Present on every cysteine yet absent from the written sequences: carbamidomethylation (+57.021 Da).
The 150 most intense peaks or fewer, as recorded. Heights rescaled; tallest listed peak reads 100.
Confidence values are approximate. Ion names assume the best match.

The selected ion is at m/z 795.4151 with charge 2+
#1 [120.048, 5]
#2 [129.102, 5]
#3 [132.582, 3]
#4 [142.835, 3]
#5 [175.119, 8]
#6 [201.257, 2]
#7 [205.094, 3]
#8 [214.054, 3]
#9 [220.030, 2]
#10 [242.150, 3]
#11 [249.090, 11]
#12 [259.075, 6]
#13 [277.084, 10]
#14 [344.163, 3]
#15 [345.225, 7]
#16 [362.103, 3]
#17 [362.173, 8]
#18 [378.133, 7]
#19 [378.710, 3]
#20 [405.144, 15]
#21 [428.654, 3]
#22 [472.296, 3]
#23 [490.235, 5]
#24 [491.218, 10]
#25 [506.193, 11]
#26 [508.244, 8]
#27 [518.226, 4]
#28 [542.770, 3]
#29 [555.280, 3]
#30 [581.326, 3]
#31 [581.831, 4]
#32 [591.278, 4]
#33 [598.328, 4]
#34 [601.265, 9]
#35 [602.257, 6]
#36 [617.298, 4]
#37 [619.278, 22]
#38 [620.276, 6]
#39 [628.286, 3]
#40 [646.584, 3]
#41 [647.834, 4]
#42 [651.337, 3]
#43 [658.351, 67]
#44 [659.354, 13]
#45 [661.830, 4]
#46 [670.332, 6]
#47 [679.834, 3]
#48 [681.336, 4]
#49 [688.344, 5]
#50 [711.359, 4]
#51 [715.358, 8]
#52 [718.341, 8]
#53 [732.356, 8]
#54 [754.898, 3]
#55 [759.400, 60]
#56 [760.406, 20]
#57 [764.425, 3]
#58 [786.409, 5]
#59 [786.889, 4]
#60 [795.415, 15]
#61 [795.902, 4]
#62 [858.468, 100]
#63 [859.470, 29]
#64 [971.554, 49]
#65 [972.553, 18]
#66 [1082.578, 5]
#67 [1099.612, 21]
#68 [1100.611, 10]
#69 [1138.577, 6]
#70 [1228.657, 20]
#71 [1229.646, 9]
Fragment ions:
175.119,y1 +R
345.225,y3 +AV
658.351,y6 +PSE
759.400,y7 +T
858.468,y8 +V
971.554,y9 +I
1099.612,y10 +Q
1228.657,y11 +E
688.344,y12++ +M[Oxidation]
362.173,b3 +ITM[Oxidation]
491.218,b4 +E
619.278,b5 +Q
732.356,b6 +I
1082.578,y10-NH3
679.834,y12-NH3++
344.163,b3-H2O
555.280,b5-CH4SO
601.265,b5-H2O
591.278,a5
786.409,prec-H2O++
795.415,prec++
242.150,int. QI
249.090,int. TM[Oxidation]
259.075,int. M[Oxidation]E-H2O
277.084,int. M[Oxidation]E
378.133,int. TM[Oxidation]E
405.144,int. M[Oxidation]EQ
506.193,int. TM[Oxidation]EQ
518.226,int. M[Oxidation]EQI
620.276,b5 13C
659.354,y6 13C
760.406,y7 13C
859.470,y8 13C
972.553,y9 13C
1100.611,y10 13C
Best hit: ITM[Oxidation]EQIVTPSEAVR
Match probability: 0.99
Elemental formula: C67H116N18O24S; Calculated mass: 1588.8131 Da; Bond coverage: 9 of 13; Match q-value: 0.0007; Protein match: serine-type D-Ala-D-Ala carboxypeptidase (C7S16_3117, A0AAW9D3A1); Residues the ladder does not order: I1-T2, P9-E11, A12-V13

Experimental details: Species in the dataset: Homo sapiens and Burkholderia thailandensis. Sample details: extract: total lysate (input); fraction: gel band 9. Enzymatic digestion was performed using trypsin. Note that the instrument was Q Exactive.